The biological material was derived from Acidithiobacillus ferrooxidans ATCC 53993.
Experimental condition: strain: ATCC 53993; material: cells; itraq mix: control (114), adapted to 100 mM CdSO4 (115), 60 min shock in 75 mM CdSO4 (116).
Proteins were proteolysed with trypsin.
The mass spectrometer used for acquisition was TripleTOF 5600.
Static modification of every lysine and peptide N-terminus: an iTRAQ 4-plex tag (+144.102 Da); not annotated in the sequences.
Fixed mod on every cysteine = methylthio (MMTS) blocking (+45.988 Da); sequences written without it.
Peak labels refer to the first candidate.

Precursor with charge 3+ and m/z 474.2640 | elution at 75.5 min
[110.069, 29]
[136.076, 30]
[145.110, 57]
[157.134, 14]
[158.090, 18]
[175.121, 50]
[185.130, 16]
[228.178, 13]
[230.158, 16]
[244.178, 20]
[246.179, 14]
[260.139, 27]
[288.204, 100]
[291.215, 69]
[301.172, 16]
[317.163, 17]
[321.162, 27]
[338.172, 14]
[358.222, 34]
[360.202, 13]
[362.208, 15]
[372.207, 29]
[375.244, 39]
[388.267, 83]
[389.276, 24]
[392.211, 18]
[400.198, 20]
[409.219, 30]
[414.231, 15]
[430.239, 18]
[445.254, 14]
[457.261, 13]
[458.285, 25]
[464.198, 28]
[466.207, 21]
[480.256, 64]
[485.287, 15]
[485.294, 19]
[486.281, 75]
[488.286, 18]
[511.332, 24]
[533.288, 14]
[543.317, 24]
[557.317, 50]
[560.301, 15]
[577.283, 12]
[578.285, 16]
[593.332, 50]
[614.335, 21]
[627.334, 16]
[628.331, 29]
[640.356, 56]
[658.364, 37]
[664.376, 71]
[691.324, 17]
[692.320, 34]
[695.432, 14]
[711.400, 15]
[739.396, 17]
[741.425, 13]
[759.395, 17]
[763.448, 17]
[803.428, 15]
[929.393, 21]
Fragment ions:
m/z 175.12: y_1 +R
m/z 409.22: y_3 +AY
m/z 480.26: y_4 +A
m/z 593.33: y_5 +L
m/z 664.38: y_6 +A
m/z 763.45: y_7 +V
m/z 244.18: b_1 +V
m/z 358.22: b_2 +N
m/z 486.28: b_3 +Q
m/z 557.32: b_4 +A
m/z 658.36: b_5 +T
m/z 158.09: y_1-NH3
m/z 640.36: b_5-H2O
m/z 458.29: a_3
m/z 136.08: imm. Y
m/z 145.11: intact tag
Ranking:
* VNQATVALAAYR: 99%
Modified residues: only the fixed ones
Elemental formula: C60[13C]3H105N18[15N]O18
Monoisotopic mass: 1419.7956 Da
Mass error: -17.9 ppm
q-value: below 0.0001
Protein: Capsule biosynthesis protein (DN052_11075, A0A2W1KNU4)
Protein positions: 197-208
Taxon: Acidithiobacillus ferrooxidans
Measured neutral mass: 1419.770 Da